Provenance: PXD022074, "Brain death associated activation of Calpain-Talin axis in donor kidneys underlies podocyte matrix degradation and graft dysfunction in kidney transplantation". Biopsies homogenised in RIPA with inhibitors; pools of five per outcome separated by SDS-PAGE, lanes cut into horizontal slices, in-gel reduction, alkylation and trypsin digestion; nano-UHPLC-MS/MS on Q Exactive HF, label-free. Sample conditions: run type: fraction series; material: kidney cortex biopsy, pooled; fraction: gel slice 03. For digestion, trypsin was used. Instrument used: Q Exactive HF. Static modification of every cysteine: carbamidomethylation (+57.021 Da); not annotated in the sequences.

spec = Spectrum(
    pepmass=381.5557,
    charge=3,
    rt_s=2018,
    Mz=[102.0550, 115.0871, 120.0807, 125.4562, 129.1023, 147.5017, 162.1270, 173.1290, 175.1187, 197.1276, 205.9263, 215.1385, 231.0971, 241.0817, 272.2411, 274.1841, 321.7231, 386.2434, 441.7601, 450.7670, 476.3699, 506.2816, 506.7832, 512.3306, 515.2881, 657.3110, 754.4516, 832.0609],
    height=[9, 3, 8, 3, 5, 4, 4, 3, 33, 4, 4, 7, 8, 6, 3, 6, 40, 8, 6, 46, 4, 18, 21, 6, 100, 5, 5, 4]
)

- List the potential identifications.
  * IEEEIRVVR (prob. 0.99)

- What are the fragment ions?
  102.0550: immonium E | 175.1187: y1 | 215.1385: a2 | 274.1841: y2 | 321.7231: y5++ | 386.2434: y6++ | 441.7601: y7-H2O++ | 450.7670: y7++ | 506.2816: y8-H2O++ | 506.7832: y8-H2O++ M+1 | 512.3306: y4-NH3 | 515.2881: y8++ | 754.4516: y6-NH3

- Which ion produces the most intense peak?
  The peak at m/z 515.2881 is the ion y8++, which here means the last 8 residues (EEEIRVVR), charge 2+.

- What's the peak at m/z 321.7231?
  That's y5++ at m/z 321.7231, in other words the last 5 residues (IRVVR), charge 2+.

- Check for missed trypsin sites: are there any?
  Count: 1. Location: after R6.